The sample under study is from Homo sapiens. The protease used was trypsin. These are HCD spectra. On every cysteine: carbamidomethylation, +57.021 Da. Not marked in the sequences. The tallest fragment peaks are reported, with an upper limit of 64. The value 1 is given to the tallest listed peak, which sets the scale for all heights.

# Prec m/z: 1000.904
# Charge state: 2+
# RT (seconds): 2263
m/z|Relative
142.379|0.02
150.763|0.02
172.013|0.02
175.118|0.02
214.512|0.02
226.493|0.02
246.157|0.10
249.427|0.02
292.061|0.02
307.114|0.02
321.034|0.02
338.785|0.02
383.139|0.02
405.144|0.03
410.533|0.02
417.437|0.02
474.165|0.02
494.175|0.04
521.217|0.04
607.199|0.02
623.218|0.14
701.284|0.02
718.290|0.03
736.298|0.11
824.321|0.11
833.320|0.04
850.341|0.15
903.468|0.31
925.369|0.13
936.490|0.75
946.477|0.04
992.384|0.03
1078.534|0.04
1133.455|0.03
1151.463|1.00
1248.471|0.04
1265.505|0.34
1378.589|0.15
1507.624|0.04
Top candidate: MSM[Oxidation]QELNPETSTDCDAR (tentative) or M[Oxidation]SMQELNPETSTDCDAR (tentative)
The peaks do not settle the modification site.
Peak annotations (first sequence): 175.118 (y1), 246.157 (y2), 405.144 (int M[Oxidation]QE), 494.175 (b4), 521.217 (y4), 623.218 (b5), 718.290 (b6-H2O), 736.298 (b6), 824.321 (y7), 833.320 (b7-NH3), 850.341 (b7), 925.369 (y8), 992.384 (p-NH3^2), 1133.455 (y10-H2O), 1151.463 (y10), 1248.471 (y11-NH3), 1265.505 (y11), 1378.589 (y12), 1507.624 (y13)